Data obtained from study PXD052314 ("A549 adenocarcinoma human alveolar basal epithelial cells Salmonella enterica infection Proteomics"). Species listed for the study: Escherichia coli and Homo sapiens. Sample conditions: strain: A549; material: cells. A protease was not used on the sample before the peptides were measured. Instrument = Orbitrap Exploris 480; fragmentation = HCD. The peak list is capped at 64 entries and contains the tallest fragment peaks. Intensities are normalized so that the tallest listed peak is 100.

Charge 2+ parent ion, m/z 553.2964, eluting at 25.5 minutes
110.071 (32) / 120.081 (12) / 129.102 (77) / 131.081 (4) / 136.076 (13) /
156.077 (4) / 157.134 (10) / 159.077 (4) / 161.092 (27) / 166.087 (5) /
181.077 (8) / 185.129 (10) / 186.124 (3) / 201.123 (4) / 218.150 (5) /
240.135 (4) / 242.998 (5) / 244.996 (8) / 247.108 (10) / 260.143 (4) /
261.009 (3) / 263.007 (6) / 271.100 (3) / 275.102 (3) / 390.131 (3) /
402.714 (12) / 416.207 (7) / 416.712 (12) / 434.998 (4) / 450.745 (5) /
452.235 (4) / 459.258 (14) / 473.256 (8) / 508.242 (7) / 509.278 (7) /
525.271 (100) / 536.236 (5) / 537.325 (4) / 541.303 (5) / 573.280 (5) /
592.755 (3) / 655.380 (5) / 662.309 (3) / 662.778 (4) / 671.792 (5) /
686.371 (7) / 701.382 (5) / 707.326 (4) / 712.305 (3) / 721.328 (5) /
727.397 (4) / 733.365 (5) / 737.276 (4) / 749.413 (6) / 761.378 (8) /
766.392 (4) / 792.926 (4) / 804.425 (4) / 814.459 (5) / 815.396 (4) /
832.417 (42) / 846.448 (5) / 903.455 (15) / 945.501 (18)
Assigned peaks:
| m/z | ion |
|---|---|
| 161.092 | y2+ +AA |
| 846.448 | y9+ |
| 260.143 | b2+ +MK |
| 662.309 | b6+ |
| 761.378 | b7+ +V |
| 832.417 | b8+ +A |
| 416.712 | b8++ |
| 945.501 | b9+ +I |
| 473.256 | b9++ |
| 815.396 | b8-NH3+ |
| 804.425 | a8+ |
Suggested sequence: MKGKNCVAIAA
Conf.: 98%
Next best: none found
Elemental formula: C46H84N14O13S2
Calculated mass: 1104.5784 Da
Precursor error: -0.1 ppm
Cleavages seen: 5 of 10
Taxon: Homo sapiens
Observed mass: 1104.578 Da